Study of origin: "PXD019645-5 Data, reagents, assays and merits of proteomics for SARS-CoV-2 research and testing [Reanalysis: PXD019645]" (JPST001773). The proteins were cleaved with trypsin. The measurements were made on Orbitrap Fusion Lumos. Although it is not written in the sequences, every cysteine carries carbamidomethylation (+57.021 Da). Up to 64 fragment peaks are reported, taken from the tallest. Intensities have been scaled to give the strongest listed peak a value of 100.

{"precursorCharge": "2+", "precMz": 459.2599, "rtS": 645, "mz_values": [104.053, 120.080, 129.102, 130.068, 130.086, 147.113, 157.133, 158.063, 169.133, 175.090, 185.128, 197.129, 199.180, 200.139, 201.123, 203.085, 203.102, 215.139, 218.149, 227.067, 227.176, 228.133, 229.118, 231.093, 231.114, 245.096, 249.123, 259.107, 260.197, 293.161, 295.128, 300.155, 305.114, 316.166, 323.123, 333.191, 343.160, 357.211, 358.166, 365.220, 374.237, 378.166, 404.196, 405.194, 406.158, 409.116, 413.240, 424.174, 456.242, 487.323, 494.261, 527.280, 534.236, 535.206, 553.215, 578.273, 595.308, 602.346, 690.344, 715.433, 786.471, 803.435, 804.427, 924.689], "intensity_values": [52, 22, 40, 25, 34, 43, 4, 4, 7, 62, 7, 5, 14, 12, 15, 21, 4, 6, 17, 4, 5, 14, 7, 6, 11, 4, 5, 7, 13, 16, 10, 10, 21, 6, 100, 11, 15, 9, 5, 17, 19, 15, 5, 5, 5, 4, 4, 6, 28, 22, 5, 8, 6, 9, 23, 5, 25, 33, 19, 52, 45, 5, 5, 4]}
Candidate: MALDINIK (high)
Elemental formula: C40H72N10O12S
Monoisotopic mass: 916.5052 Da
Share of listed intensity explained: 56%
Cleavages seen: 7 of 7
Order not shown by the fragments: none
Fragment annotation: 104.053 is immonium M | 129.102 is y1-H2O | 130.086 is y1-NH3 | 147.113 is y1 | 157.133 is internal AL-CO | 175.090 is a2 | 185.128 is internal AL | 200.139 is internal IN-CO | 201.123 is internal LD-CO | 203.085 is b2 | 228.133 is internal IN | 229.118 is internal LD | 260.197 is y2 | 293.161 is y5-NH3^2+ | 300.155 is internal ALD | 316.166 is b3 | 343.160 is internal DIN | 357.211 is y3-NH3 | 374.237 is y3 | 413.240 is internal ALDI | 456.242 is internal LDIN | 487.323 is y4 | 602.346 is y5 | 715.433 is y6 | 786.471 is y7